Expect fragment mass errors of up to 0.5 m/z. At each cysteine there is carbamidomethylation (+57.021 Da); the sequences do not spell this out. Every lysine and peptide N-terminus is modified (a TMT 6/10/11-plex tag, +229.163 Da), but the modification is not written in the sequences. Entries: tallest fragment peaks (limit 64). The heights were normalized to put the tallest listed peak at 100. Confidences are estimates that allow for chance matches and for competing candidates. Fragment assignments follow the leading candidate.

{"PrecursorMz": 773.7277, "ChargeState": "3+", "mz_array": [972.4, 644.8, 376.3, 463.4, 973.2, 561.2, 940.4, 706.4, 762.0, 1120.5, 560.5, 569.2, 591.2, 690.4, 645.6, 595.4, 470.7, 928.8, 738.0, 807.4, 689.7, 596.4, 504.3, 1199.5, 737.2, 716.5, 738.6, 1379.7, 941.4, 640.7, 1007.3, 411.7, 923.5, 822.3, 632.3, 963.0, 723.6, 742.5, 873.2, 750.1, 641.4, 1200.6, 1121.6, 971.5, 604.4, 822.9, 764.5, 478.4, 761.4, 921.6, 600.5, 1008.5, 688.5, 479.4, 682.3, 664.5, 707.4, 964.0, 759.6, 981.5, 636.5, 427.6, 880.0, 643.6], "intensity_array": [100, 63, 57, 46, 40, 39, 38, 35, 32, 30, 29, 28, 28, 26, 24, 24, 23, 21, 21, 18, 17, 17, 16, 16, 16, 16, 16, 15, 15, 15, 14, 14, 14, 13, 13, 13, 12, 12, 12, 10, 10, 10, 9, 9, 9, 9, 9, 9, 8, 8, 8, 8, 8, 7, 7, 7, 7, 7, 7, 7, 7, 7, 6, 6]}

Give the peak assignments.
376.3 is y1 +K | 463.4 is y2 +S | 591.2 is y3 +Q | 706.4 is y4 +D | 940.4 is y6 +YA | 1199.5 is y8 +CV | 600.5 is y8++ | 822.3 is b5 | 1120.5 is b8 +ANI | 561.2 is b8++ | 640.7 is b9++ +C | 1379.7 is b10 +V | 690.4 is b10++ | 807.4 is b12++ +YA | 928.8 is b14++ +DQ | 972.4 is b15++ +S | 688.5 is y4-H2O | 923.5 is y6-NH3 | 707.4 is y4 isotope | 941.4 is y6 isotope | 1121.6 is b8 isotope | 1200.6 is y8 isotope

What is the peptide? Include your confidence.
  SNEYVANICVYADQSK, probability 99%

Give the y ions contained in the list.
y1, y2, y3, y4, y6 and y8.

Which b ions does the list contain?
b5, b8, b9, b10, b12, b14 and b15.

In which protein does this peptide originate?
Long-chain-fatty-acid--CoA ligase 1 (FAA1, P30624), residues 577 to 592.